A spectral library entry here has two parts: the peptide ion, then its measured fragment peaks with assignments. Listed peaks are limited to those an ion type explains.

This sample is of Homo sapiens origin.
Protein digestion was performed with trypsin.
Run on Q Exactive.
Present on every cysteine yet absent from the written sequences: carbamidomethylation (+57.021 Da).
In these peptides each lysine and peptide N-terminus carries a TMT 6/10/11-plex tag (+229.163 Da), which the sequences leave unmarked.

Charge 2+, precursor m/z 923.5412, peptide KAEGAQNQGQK
• 101.07(2) = imm. Q
• 230.17(100) = cleaved tag
• 258.11(2) = int AEG
• 376.28(19) = y1
• 504.34(5) = y2
• 522.31(2) = b6++
• 559.43(14) = a1
• 561.36(11) = y3
• 587.43(23) = b1
• 630.47(4) = a2
• 658.47(6) = b2
• 672.39(3) = y4-NH3
• 689.42(3) = y4
• 759.51(4) = a3
• 787.51(12) = b3
• 803.46(5) = y5
• 844.53(8) = b4
• 887.58(10) = a5
• 915.56(6) = b5
• 1157.67(4) = b7
• 1188.63(4) = y9
• 1285.73(3) = b8
Probability: 99%

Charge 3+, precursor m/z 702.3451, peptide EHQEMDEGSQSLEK
• 101.07(13) = imm. Q
• 102.05(9) = imm. E
• 110.07(25) = imm. H
• 201.12(8) = int SL
• 216.10(6) = int SQ
• 230.17(63) = cleaved tag
• 245.08(6) = int DE
• 258.11(5) = int QE
• 302.10(6) = int DEG
• 312.67(36) = b3++
• 331.22(9) = a1
• 359.21(32) = b1
• 368.68(6) = b4-NH3++
• 376.28(71) = y1
• 408.24(6) = y5-H2O++
• 442.71(12) = b5++
• 468.28(18) = a2
• 487.31(8) = y2-H2O
• 496.27(56) = b2
• 505.32(54) = y2
• 564.75(11) = b7++
• 593.26(11) = b8++
• 618.40(29) = y3
• 624.33(25) = b3
• 627.77(13) = b9-H2O++
• 687.42(5) = y4-H2O
• 705.43(40) = y4
• 725.38(11) = a4
• 753.37(100) = b4
• 816.47(11) = y5-NH3
• 833.49(8) = y5
• 884.41(8) = b5
• 920.52(8) = y6
• 977.54(6) = y7
• 981.43(10) = b6-H2O
• 999.44(67) = b6
• 1128.48(6) = b7
Probability: 99%